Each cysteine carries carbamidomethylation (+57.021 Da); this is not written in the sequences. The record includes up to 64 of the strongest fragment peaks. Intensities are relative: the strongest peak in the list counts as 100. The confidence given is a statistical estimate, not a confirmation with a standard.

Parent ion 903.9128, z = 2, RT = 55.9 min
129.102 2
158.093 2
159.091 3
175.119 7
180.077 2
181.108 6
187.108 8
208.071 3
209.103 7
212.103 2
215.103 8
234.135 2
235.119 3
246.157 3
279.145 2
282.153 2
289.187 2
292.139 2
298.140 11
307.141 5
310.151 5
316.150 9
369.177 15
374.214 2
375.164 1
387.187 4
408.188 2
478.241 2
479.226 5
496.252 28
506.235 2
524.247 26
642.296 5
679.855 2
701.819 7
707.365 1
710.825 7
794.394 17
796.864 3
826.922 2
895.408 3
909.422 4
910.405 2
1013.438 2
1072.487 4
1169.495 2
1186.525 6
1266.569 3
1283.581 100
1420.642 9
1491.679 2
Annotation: y(1)-NH3 (158.093) | imm W (159.091) | y(1) (175.119) | internal AH-CO (181.108) | a(2) (187.108) | internal AH (209.103) | internal PN (212.103) | b(2) (215.103) | internal HP (235.119) | y(2) (246.157) | internal TAH-H2O (292.139) | b(3)-H2O (298.140) | internal TAH (310.151) | b(3) (316.150) | b(4)-H2O (369.177) | y(3) (374.214) | b(4) (387.187) | a(5) (496.252) | b(5)-H2O (506.235) | b(5) (524.247) | y(10)++ (642.296) | y(11)-H2O++ (701.819) | y(5) (707.365) | y(11)++ (710.825) | y(6) (794.394) | y(13)++ (796.864) | precursor-NH3++ (895.408) | y(7) (909.422) | b(9) (1013.438) | y(8) (1072.487) | y(9)-NH3 (1169.495) | y(9) (1186.525) | y(10) (1283.581) | y(11) (1420.642) | y(12) (1491.679)
Top hit: DVTAHPNYDSFWQAR
Chance of being right: 0.99
Close rivals: n/a
Molecular formula: C81H111N23O25; Calculated mass: 1805.8121 Da; Mass error: -0.6 ppm; Bonds covered: 12 of 14; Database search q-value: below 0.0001; Protein match: Hydrolase, CocE/NonD family (MXAN_3810, Q1D5T1); Protein positions: 277-291; Species: Myxococcus xanthus; Order not fixed by the main ion series: D1-V2, F11-W12

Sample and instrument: The sample is from Myxococcus xanthus DK 1622. Experimental condition: strain: DK1622 derivative. The proteins had been digested by trypsin. The instrument in this experiment was Q Exactive.